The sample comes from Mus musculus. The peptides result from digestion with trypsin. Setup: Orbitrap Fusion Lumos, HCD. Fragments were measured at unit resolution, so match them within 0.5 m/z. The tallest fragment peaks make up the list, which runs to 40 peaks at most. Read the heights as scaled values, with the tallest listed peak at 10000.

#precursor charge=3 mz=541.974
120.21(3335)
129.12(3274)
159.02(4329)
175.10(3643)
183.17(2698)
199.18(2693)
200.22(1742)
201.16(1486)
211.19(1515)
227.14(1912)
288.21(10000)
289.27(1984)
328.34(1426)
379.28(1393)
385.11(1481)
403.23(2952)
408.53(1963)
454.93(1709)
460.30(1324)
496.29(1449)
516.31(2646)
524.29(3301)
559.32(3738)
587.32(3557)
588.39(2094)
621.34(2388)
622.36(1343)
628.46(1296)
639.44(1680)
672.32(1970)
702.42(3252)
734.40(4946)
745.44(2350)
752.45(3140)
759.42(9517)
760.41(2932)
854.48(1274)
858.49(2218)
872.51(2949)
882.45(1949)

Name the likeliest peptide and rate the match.
ENGKLPLIGDAIDLR
Confidence: almost certain

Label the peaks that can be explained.
288.21 is y_2 | 759.42 is y_7 | 734.40 is b_7-H2O | 175.10 is y_1 | 587.32 is y_5 | 524.29 is b_5-H2O | 702.42 is y_6 | 752.45 is b_7 | 403.23 is y_3 | 872.51 is y_8 | 760.41 is y_7 isotope | 516.31 is y_4 | 621.34 is b_6-H2O | 227.14 is b_2-NH3 | 639.44 is b_6 | 854.48 is y_8-H2O

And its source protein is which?
Protein piccolo (Pclo, Q9QYX7), residues 2645 to 2659.

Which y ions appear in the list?
y1, y2, y3, y4, y5, y6, y7 and y8.

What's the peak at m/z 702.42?
The ion y_6 accounts for m/z 702.42: the last 6 residues (DAIDLR), charge 1+.

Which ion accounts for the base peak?
The signal at m/z 288.21 corresponds to y_2, namely the last 2 residues (LR), charge 1+.